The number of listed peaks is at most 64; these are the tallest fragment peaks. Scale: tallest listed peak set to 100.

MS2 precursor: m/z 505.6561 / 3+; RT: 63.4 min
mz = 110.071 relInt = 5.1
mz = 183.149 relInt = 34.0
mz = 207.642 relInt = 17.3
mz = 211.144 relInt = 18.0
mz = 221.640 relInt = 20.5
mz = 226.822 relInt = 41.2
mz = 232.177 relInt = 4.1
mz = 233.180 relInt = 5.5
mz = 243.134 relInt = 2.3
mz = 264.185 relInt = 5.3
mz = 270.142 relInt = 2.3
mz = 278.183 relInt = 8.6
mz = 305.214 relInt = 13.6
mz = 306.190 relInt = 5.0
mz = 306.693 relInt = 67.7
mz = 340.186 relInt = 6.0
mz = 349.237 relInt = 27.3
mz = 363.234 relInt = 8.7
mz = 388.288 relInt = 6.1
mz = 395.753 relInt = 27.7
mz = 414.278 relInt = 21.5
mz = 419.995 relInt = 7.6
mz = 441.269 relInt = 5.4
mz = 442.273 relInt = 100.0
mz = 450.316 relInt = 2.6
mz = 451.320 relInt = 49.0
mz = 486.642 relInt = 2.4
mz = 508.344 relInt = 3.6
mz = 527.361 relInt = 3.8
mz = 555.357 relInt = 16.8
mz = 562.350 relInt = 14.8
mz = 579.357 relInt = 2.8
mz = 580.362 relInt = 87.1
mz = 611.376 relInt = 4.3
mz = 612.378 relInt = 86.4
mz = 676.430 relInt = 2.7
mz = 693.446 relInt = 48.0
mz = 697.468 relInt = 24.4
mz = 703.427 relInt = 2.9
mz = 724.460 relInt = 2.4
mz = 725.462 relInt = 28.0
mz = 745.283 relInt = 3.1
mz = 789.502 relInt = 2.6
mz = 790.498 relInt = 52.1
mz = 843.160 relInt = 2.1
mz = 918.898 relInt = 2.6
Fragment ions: 110.071 (imm H) | 183.149 (internal IP-CO) | 211.144 (internal IP) | 221.640 (b(1) 2+) | 243.134 (internal LE) | 278.183 (b(2) 2+) | 305.214 (tag ion) | 306.693 (b(3) 2+) | 340.186 (internal PLE) | 363.234 (b(4) 2+) | 395.753 (y(4) 2+) | 414.278 (a(1)) | 442.273 (b(1)) | 451.320 (y(1)) | 527.361 (a(2)) | 555.357 (b(2)) | 562.350 (y(2)-H2O) | 580.362 (y(2)) | 612.378 (b(3)) | 693.446 (y(3)) | 697.468 (a(4)) | 725.462 (b(4)) | 790.498 (y(4))
Candidates, best first:
* [TMTpro]-HIGIPLEK[TMTpro] (99%)
Elemental formula: C58[13C]14H121N13[15N]4O17 | Precursor error: -0.8 ppm | Backbone bonds with an ion: 7 of 7 | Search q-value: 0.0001

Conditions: Peptides were produced with trypsin as the protease. The instrument used was Orbitrap Fusion Lumos.